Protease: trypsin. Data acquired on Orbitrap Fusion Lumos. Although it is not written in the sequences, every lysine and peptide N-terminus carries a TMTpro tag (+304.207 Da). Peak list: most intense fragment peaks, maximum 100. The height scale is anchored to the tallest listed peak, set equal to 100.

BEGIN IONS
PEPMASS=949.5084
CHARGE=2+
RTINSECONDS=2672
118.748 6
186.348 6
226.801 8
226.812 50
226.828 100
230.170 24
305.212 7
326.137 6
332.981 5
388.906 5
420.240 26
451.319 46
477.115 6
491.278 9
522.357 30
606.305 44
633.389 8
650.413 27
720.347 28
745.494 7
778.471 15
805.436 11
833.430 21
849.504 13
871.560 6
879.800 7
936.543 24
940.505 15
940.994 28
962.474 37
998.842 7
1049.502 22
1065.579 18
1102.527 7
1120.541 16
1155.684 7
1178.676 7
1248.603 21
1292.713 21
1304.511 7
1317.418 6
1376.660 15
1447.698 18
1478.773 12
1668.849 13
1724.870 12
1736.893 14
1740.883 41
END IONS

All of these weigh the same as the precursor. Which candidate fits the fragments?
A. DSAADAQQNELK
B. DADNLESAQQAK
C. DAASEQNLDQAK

Result: B, DADNLESAQQAK. The b and y ions that match come to 4 for A, 21 for B and 9 for C.

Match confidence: 0.99
What each peak is: y1 at 451.319, b3 at 606.305, b6 at 962.474, y2 at 522.357, b4 at 720.347, precursor-NH3 2+ at 940.994, y3 at 650.413, b1 at 420.240, y6 at 936.543, b7 at 1049.502, b5 at 833.430, b9 at 1248.603, y9 at 1292.713, b11 at 1447.698, y7 at 1065.579, b8 at 1120.541, y4 at 778.471, b10 at 1376.660, precursor-H2O 2+ at 940.505, y5 at 849.504, y11 at 1478.773, a5 at 805.436, b2 at 491.278, y3-NH3 at 633.389, cleaved tag at 305.212, b8-H2O at 1102.527, y8 at 1178.676